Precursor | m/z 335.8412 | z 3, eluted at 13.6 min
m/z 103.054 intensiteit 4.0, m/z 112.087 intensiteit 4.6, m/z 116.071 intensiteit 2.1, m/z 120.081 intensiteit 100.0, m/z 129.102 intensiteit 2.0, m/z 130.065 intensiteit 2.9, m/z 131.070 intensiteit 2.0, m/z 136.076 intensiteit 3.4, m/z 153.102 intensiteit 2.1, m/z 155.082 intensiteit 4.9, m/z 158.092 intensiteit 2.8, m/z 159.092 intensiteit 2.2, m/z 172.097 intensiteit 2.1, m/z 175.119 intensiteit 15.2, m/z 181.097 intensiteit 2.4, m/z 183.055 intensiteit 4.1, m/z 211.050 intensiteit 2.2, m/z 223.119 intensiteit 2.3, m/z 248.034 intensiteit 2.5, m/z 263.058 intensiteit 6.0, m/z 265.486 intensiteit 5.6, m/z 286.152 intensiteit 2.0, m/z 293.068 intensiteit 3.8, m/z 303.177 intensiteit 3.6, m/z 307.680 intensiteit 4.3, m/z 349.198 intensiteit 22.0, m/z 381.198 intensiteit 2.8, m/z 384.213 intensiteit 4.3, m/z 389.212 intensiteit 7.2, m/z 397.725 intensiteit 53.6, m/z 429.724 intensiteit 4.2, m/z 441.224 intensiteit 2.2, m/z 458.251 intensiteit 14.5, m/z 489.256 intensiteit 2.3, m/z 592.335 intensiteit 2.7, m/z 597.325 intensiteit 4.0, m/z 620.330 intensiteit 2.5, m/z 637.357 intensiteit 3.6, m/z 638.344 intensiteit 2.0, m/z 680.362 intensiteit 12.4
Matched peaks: y1 +R (175.119), y3 +PW (458.251), y4++ +R (307.680), y5++ +M[Oxidation] (381.198), y6++ +P (429.724), y1-NH3 (158.092), y3-NH3 (441.224), y4-NH3 (597.325), y5-CH4SO++ (349.198), y6-CH4SO++ (397.725), imm(R-NH3) (112.087), imm(F) (120.081), imm(W) (159.092)
Peptide matches:
- FPM[Oxidation]RPWR, 0.99
Molecular formula: C47H68N14O9S
Calculated monoisotopic mass: 1004.5014 Da
Explained intensity: 71%
Bond coverage: 5 of 6
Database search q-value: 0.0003
Protein's organism: Drosophila melanogaster

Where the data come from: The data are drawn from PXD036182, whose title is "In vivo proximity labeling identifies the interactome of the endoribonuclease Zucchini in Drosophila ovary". Sample: Drosophila melanogaster. Protein cleavage by trypsin. Fragmentation was carried out by HCD, with Orbitrap Eclipse as the instrument.